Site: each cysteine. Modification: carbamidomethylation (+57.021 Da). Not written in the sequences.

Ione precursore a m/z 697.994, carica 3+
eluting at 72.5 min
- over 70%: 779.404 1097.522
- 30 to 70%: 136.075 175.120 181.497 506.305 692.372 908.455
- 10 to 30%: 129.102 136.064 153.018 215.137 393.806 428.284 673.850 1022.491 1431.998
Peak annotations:
y7: 779.404
immonium Y: 136.075
y8: 908.455
y6: 692.372
y1: 175.120
y4: 506.305
y9: 1022.491
Shortlist:
#1 AAYGSGEYLASNESGEIFAR (good, 90%)
Modified residues: none
Chemical formula: C91H134N24O33
Intensity explained: 48%
Protein match: Dynein heavy chain, cytoplasmic (TGME49_294550, S8FCG7)
Residues: 3202-3221
Protein's organism: Toxoplasma gondii
Neutral mass: 2090.960 Da
Residues the ladder does not order: A1-S11, G15-E16, I17-A19

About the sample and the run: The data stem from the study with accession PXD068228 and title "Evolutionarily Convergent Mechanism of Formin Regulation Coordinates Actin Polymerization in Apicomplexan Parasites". Sampled organism(s): Toxoplasma gondii ME49. Sample conditions: strain: ME49; extract: in-gel tryptic digest. Protease: trypsin. The mass spectrometer was Orbitrap Eclipse.